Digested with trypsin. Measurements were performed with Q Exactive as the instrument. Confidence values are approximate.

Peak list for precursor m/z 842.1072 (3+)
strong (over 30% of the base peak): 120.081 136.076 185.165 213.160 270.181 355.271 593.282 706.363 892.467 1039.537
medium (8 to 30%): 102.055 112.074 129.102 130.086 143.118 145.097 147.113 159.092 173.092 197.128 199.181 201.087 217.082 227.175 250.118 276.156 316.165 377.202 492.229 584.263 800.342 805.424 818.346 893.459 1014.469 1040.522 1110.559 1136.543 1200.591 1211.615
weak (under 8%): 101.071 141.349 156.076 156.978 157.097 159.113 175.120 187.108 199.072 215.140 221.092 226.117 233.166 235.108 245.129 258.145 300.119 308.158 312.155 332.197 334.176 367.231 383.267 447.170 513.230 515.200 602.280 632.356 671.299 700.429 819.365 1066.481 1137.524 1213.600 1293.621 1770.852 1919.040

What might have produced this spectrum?
LVGIPSTSGTASEITAFSVITDTEK
Certainty: 0.99

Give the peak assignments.
270.181 (b3), 213.160 (b2), 355.271 (a4), 185.165 (a2), 120.081 (Imm-F), 706.363 (y6), 593.282 (y5), 1039.537 (y9), 892.467 (y8), 1110.559 (y10), 129.102 (y1-H2O), 377.202 (y3), 147.113 (y1), 1014.469 (y20-NH3++), 102.055 (Imm-E), 805.424 (y7), 492.229 (y4), 173.092 (int TA), 1211.615 (y11), 1200.591 (b13), 197.128 (int IT-H2O), 145.097 (int TA-CO), 217.082 (int SE), 316.165 (int FSV-H2O), 276.156 (y2), 130.086 (y1-NH3), 187.108 (int SV), 383.267 (b4), 334.176 (int FSV), 215.140 (int IT), 199.072 (int SE-H2O), 258.145 (y2-H2O), 367.231 (int VGIP), 157.097 (int VG), 447.170 (int TDTE), 159.113 (int SV-CO), 235.108 (int FS)

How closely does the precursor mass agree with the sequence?
We calculate m/z 842.1058, so the error is +1.7 ppm.

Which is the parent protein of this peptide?
Iron-containing alcohol dehydrogenase (TPE_0336, S5ZJU8, Treponema pedis), residues 132 to 156.